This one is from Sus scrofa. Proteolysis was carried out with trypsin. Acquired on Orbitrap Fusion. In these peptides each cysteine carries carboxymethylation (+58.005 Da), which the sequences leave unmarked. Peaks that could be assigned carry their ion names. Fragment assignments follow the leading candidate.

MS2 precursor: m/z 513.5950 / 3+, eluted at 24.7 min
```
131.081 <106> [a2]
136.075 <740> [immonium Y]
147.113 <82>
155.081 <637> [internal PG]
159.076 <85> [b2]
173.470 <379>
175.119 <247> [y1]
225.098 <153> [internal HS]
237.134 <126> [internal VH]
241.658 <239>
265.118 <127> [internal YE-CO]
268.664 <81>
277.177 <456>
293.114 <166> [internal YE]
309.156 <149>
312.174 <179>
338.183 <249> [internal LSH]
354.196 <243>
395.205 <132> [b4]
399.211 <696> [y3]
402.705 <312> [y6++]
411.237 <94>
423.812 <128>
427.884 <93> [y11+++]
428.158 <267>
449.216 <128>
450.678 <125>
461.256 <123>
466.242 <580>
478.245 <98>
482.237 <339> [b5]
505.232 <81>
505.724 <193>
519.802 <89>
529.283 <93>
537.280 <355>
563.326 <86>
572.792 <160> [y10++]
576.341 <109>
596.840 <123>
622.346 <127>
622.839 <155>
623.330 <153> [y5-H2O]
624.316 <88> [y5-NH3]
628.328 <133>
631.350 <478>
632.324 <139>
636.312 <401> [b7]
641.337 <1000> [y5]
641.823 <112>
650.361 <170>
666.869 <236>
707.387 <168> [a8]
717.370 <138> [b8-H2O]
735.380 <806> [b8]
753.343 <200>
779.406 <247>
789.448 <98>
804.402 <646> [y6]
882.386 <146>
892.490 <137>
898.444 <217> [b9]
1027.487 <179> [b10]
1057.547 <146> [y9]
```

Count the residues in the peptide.
It has 14 residues.

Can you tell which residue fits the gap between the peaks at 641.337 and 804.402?
A gap of 163.065 fits tyrosine (Y), residue mass 163.063.

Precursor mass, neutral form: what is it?
It is 1537.763 Da, since (m/z − 1.00728) × 3 gives that value.

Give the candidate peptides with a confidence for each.
SAVHSPGVYELSHR (prob. 0.99)